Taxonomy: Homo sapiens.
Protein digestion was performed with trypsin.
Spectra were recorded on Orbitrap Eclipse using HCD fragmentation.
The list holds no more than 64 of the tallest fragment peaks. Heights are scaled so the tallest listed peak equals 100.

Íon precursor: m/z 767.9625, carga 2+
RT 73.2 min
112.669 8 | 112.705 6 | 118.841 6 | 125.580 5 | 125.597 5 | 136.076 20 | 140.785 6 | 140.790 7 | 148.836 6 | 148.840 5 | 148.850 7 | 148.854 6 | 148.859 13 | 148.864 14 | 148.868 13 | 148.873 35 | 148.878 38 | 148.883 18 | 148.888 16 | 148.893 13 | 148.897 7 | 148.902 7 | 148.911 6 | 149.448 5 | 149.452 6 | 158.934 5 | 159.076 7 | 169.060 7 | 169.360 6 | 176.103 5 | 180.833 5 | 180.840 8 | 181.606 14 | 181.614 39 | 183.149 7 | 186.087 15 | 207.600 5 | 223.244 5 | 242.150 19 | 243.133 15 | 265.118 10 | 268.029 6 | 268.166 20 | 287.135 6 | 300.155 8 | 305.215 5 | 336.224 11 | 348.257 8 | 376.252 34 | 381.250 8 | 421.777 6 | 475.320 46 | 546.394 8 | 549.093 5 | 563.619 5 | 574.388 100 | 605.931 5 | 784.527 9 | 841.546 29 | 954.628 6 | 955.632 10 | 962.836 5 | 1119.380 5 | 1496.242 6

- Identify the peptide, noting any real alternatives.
  [TMTpro]-AVVPLGLYTGQL - very strong, 99%

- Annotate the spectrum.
  136.076 Y immonium, 242.150 y2-H2O, 243.133 y2-NH3, 268.166 internal PLG, 287.135 internal TGQ, 300.155 y3-NH3, 305.215 tag ion, 348.257 a1, 376.252 b1, 381.250 internal PLGL, 475.320 b2, 546.394 a3, 574.388 b3, 784.527 b5, 841.546 b6, 954.628 b7

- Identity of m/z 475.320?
  You are looking at b2 at m/z 475.320, which corresponds to the first 2 residues (AV), charge 1+.

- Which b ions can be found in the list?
  b1, b2, b3, b5, b6 and b7.

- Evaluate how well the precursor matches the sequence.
  Against the calculated m/z of 767.9618, the error is +0.9 ppm.